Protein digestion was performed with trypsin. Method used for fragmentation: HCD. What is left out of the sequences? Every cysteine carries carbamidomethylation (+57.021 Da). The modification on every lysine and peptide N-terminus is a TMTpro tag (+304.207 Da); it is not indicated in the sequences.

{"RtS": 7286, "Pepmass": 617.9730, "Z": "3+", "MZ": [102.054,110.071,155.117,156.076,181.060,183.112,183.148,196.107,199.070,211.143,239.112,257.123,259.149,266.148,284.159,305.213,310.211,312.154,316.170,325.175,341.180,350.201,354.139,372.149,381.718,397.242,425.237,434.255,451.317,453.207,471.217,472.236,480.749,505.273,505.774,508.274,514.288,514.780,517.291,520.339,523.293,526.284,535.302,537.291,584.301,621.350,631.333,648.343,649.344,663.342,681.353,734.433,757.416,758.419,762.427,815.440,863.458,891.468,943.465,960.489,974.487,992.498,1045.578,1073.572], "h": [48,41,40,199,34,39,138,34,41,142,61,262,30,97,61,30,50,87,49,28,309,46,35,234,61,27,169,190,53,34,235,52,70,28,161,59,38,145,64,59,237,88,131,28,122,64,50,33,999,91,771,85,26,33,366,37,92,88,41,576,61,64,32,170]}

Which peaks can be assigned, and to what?
- 102.054: imm E
- 110.071: imm H
- 156.076: y1
- 183.148: internal LP-CO
- 211.143: internal LP
- 239.112: y2-H2O
- 257.123: y2
- 305.213: cleaved tag
- 310.211: internal PLV
- 341.180: y6++
- 354.139: y3-H2O
- 372.149: y3
- 425.237: internal PLVD
- 434.255: b1
- 453.207: y4-H2O
- 471.217: y4
- 517.291: b2-H2O
- 526.284: internal PLVDT
- 535.302: b2
- 584.301: y5
- 621.350: a3
- 631.333: b3-H2O
- 649.344: b3
- 663.342: y6-H2O
- 681.353: y6
- 734.433: a4
- 762.427: b4
- 863.458: y8-H3PO4
- 891.468: b5
- 960.489: b6-H3PO4
- 992.498: y9-H3PO4
- 1073.572: b7-H3PO4

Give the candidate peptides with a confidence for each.
1. ETNLES[+79.9663]LPLVDTH (prob. 0.99)

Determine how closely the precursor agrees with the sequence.
The error is -0.9 ppm, given a calculated m/z of 617.9735.

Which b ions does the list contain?
b1, b2, b3, b4 and b5.

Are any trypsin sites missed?
None present.